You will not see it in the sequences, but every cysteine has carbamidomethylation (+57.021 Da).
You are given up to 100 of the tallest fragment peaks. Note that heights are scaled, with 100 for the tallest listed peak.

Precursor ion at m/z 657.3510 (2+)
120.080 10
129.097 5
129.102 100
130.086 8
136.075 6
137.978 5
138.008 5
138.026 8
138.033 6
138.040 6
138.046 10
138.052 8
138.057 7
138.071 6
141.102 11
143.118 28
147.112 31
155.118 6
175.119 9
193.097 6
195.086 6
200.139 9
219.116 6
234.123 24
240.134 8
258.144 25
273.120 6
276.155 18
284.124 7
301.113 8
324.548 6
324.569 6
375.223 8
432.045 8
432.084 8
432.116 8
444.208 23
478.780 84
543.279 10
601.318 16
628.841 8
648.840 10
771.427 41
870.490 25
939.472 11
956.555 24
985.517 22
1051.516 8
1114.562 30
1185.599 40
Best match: KAEDVIGPEVEK
Match probability: 0.99
Chemical formula: C57H96N14O21; Theoretical neutral mass: 1312.6874 Da; Bonds covered: 9 of 11; Measured neutral mass: 1312.687 Da
Annotated peaks: 129.102 = y1-H2O, 771.427 = y7, 1185.599 = y11, 147.112 = y1, 1114.562 = y10, 870.490 = y8, 258.144 = y2-H2O, 444.208 = b4, 985.517 = y9, 276.155 = y2, 601.318 = y5, 939.472 = b9, 543.279 = b5, 648.840 = p-NH3^2, 200.139 = b2, 375.223 = y3, 130.086 = y1-NH3, 284.124 = int(GPE)

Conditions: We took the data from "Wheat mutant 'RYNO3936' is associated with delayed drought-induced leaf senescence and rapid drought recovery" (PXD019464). The sample is from Triticum aestivum. Conditions of this sample: material: leaf. The proteins were cleaved with trypsin. Data acquired on Orbitrap Fusion.